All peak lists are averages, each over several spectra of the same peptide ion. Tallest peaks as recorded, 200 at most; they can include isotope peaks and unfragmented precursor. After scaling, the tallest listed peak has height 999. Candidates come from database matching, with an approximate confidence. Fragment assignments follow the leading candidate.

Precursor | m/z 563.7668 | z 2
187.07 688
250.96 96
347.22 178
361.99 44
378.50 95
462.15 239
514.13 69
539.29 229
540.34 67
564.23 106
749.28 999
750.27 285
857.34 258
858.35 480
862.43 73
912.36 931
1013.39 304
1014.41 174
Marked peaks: y_3 347.22, y_4 462.15, y_7 749.28, y_8 912.36, y_9 1013.39, a_2 187.07, y_7 isotope 750.27, y_9 isotope 1014.41
Best hit: LTYSAEDEAK [99%]
Bond coverage: 5 of 9
Residues the ladder does not order: S4-E6, E8-K10

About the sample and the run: The sample was obtained from Zea mays. The fragmentation method was HCD. The fragment scans are low resolution (about ±0.5 m/z).